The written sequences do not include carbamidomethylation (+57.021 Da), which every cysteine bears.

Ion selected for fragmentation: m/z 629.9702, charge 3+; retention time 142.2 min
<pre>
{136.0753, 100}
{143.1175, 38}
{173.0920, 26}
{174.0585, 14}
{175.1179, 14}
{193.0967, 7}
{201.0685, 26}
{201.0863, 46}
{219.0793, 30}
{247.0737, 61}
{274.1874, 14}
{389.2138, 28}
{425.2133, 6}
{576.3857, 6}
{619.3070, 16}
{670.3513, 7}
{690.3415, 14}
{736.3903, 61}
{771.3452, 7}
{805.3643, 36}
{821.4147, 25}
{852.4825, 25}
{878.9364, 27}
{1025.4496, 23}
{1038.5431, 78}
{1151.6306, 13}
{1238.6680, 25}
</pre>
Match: MDSSQTSLGEFESTLKK (90%)
Theoretical neutral mass: 1886.8932 Da | Share of listed intensity explained: 38% | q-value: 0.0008 | Measured neutral mass: 1886.889 Da
Interpreted peaks: a2 at 219.0793 | b2 at 247.0737 | y12(2+) at 670.3513 | y15(2+) at 821.4147 | y7 at 852.4825 | y16(2+) at 878.9364 | y9 at 1038.5431 | y10 at 1151.6306 | y11 at 1238.6680

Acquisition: Organism of origin: Pseudomonas putida KT2440. Sample details: strain: PaW85 (KT2440 isogenic); material: whole cells; genotype: wild type; medium: M9 glucose + casamino acids; time: mid-log phase. Digestion of the proteins employed trypsin. Measurements were performed with LTQ Orbitrap XL as the instrument.